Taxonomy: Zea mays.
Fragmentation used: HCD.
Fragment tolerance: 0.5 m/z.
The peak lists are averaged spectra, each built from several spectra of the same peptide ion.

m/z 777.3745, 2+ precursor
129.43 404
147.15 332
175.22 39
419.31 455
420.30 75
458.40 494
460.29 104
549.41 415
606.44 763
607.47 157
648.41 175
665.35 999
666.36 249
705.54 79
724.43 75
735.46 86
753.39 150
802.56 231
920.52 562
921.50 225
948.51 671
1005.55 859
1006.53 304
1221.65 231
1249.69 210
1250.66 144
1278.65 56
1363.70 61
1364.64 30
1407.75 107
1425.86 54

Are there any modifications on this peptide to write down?
No modification to report.

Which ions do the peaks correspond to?
147.15  y1
549.41  y5
606.44  y6
705.54  y7
802.56  y8
1250.66  y12
419.31  b3
665.35  b5
948.51  b8
1005.55  b9
1249.69  b11
1407.75  b13
648.41  b5-NH3
735.46  b6-NH3
724.43  a6
920.52  a8
1221.65  a11
1278.65  a12
420.30  b3 isotope
607.47  y6 isotope
666.36  b5 isotope
1006.53  b9 isotope

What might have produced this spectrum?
{"RFDMDSPVGPFGTK": 0.99}

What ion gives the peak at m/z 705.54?
m/z 705.54: y7, the last 7 residues (VGPFGTK), charge 1+.

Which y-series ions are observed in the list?
y1, y5, y6, y7, y8 and y12.

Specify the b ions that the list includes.
b3, b5, b8, b9, b11 and b13.